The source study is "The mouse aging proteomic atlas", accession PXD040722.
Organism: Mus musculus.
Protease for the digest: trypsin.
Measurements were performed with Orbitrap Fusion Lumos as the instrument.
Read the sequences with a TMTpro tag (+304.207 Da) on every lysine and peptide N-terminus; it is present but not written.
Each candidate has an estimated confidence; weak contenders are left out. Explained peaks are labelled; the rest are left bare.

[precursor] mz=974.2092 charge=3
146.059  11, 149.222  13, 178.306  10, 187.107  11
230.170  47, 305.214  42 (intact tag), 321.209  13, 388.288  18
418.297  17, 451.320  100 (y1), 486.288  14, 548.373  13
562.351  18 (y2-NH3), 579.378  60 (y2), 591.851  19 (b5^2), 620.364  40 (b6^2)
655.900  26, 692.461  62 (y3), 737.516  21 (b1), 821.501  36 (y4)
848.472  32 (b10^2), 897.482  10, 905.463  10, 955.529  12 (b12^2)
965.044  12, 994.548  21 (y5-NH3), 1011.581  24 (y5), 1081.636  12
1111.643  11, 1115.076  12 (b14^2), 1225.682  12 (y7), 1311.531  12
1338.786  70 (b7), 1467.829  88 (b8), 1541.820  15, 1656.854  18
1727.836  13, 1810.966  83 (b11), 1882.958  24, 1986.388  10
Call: KTENTGVELDDVW(kyn)ELQK, probability 90%
Mods: oxidation to kynurenine on W13 | Monoisotopic mass: 2919.6011 Da | Precursor mass error: +1.6 ppm | Intensity explained: 69% | Bond coverage: 12 of 16 | Protein: Spectrin alpha chain, erythrocytic 1 (Spta1, P08032) | Position in protein: 1100-1116 | Taxon: Mus musculus | Precursor neutral mass: 2919.606 Da | Order taken from the database: T2-T5, L9-D10